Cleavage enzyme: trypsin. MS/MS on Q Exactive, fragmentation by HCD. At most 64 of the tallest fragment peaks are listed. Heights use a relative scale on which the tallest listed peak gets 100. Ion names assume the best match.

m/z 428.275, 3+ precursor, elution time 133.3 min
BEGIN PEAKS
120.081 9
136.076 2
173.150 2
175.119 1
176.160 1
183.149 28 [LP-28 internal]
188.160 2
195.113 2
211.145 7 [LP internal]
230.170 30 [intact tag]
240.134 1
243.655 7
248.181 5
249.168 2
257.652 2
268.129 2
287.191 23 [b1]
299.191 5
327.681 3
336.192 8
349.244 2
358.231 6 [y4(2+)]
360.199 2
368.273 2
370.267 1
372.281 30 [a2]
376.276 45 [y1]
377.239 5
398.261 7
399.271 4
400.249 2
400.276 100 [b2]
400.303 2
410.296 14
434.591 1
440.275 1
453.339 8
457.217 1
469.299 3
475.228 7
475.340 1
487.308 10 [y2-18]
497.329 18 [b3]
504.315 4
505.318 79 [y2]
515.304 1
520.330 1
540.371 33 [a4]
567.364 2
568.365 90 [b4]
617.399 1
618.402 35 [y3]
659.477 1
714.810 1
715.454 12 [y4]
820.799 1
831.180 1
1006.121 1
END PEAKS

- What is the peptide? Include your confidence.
  [+229.1629]-GLPAPIEK[+229.1629], probability 0.95